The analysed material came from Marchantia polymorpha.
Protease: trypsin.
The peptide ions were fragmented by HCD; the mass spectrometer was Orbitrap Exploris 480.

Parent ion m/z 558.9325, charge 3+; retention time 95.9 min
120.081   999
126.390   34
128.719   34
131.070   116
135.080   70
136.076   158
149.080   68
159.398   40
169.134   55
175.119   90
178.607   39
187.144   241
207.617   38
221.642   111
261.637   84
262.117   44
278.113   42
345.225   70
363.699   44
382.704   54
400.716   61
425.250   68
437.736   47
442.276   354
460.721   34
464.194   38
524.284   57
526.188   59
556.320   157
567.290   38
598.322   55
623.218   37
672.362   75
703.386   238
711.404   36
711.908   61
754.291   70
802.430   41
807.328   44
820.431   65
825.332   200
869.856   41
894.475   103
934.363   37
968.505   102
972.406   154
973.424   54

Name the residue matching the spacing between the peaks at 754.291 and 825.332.
Measured gap 71.041 versus residue mass 71.037: a match to alanine (A).

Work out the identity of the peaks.
y1 +R = 175.119, y3 +GL = 345.225, y4 +P = 442.276, y4²⁺ = 221.642, y5 +N = 556.320, y6 +F = 703.386, b5 = 526.188, b7 +LD = 754.291, b8 +A = 825.332, b9 +F = 972.406, y4-NH3 = 425.250, b8-H2O = 807.328, int(FN) = 262.117, imm(F) = 120.081

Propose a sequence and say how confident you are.
1. GSEHDLDAFFNPGLR (99%)